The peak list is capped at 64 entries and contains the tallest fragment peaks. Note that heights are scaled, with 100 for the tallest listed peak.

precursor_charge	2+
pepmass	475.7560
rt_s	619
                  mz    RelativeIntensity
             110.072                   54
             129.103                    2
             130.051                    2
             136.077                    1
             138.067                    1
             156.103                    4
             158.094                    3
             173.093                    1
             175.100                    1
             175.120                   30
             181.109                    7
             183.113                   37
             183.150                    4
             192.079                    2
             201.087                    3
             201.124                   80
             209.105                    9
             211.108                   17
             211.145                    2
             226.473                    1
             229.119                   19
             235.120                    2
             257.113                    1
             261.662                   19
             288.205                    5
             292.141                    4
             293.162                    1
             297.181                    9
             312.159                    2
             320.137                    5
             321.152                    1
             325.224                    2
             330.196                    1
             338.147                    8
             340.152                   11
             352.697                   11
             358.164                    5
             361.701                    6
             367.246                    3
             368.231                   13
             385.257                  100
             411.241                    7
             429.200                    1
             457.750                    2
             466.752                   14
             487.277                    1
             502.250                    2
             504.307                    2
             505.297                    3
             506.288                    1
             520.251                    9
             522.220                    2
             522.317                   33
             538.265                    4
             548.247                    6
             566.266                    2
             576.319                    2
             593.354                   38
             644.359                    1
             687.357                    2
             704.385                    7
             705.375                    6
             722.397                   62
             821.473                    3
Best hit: EVEAHPIR [99%]
Modified residues: none; Molecular formula: C41H67N13O13; Theoretical neutral mass: 949.4981 Da; Precursor error: -0.7 ppm; Explained intensity: 86%; Bond coverage: 7 of 7; Stretches of unproven order: none
Peak identities:
y1+: 175.120
y2+: 288.205
y3+: 385.257
y4+: 522.317
y4++: 261.662
y5+: 593.354
y5++: 297.181
y6+: 722.397
y6++: 361.701
y7+: 821.473
y7++: 411.241
b2+: 229.119
b3+: 358.164
b4+: 429.200
y1-NH3+: 158.094
y3-H2O+: 367.246
y3-NH3+: 368.231
y4-H2O+: 504.307
y6-H2O+: 704.385
y6-NH3+: 705.375
y6-H2O++: 352.697
b2-H2O+: 211.108
b3-H2O+: 340.152
b5-H2O+: 548.247
a2+: 201.124
prec-H2O++: 466.752
internal-EA-CO: 173.093
internal-AH-CO: 181.109
internal-PI-CO: 183.150
internal-EA: 201.087
internal-AH: 209.105
internal-PI: 211.145
internal-HP: 235.120
internal-EAH-H2O: 320.137
internal-EAH: 338.147
imm(H): 110.072

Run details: Enzyme: trypsin. Fragmented using HCD.